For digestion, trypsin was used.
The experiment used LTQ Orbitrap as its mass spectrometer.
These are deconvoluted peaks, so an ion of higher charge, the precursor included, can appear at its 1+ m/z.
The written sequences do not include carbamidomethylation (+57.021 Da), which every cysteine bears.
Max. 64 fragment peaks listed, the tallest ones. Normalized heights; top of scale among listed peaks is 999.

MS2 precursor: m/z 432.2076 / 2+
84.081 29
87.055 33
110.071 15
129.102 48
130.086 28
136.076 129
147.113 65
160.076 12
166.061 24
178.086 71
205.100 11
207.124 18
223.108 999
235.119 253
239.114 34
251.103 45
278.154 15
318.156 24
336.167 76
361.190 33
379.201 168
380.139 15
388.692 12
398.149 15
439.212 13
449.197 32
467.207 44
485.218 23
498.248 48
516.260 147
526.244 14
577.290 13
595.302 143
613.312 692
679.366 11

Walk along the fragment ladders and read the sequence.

For the precursor at m/z 432.2076 in charge state 2+, the neutral mass is 862.401 Da.

y series read C-terminus first; origin at water plus a proton (19.018):
y1 147.113: +128.095 = K
y2 278.154: +131.041 = M
y3 379.201: +101.047 = T
y4 516.260: +137.059 = H
y5 613.312: +97.052 = P
From the last y ion to the intact peptide (MH+): 250.10 = a gap that may be S + Y (this step gives no order)

b ladder as read from the N-terminus, with a proton (1.007) as the base:
b2 251.103: +250.096 = a gap that may be S + Y (this step gives no order)
b4 485.218: +234.115 = a gap that may be A + Y, or F + S, or H + P (this step gives no order)
The gap from the last b ion to the whole peptide (MH+, less water) is 360.18, which corresponds to an unassigned stretch

Reading, N- to C-terminus: [250.096]PHTMK (unresolved stretches are given as masses).

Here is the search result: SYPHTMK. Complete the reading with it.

250.096 Da is SY, whose residues add up to 250.095.
Peptide mass: 862.401 Da (calculated).

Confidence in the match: 99%
Annotated peaks: 147.113 = y1 | 278.154 = y2 | 379.201 = y3 | 516.260 = y4 | 613.312 = y5 | 388.692 = y6²⁺ | 251.103 = b2 | 485.218 = b4 | 129.102 = y1-H2O | 130.086 = y1-NH3 | 361.190 = y3-H2O | 498.248 = y4-H2O | 595.302 = y5-H2O | 467.207 = b4-H2O | 223.108 = a2 | 207.124 = internal-PH-CO | 235.119 = internal-PH | 239.114 = internal-HT | 318.156 = internal-PHT-H2O | 336.167 = internal-PHT | 84.081 = immonium K-NH3 | 110.071 = immonium H | 136.076 = immonium Y